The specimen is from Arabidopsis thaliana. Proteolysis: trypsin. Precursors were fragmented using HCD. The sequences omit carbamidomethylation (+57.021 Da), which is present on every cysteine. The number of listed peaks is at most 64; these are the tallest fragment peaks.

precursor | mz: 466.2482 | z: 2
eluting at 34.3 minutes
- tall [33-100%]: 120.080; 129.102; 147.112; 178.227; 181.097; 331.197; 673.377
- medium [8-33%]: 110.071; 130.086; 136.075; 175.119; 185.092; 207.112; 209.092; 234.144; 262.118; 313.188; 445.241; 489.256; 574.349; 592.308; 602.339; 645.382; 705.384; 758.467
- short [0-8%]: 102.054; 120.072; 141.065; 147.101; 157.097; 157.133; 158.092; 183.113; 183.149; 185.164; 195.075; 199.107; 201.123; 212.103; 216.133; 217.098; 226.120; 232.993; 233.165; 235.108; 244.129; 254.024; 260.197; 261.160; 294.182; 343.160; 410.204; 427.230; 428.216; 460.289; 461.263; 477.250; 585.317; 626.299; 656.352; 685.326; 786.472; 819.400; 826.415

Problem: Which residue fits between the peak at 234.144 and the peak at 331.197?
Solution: The residue mass of proline (P) is 97.053, which matches the gap of 97.053.

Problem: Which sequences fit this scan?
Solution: EPIFNPSK [99%]

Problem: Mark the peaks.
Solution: y3 = 331.197; Imm-F = 120.080; y1 = 147.112; y1-H2O = 129.102; b2-H2O = 209.092; y1-NH3 = 130.086; y2 = 234.144; y5 = 592.308; y4 = 445.241; y3-H2O = 313.188; a1 = 102.054; y4-NH3 = 428.216; y2-H2O = 216.133; a2 = 199.107; y4-H2O = 427.230

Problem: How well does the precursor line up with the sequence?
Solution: Theory gives m/z 466.2478; the error is then +0.8 ppm.

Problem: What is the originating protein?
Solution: Aspartyl protease family protein At5g10770 (At5g10770, Q8S9J6), residues 172 to 179; it is shared, with other genes numbering 3.

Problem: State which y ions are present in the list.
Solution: y1, y2, y3, y4 and y5.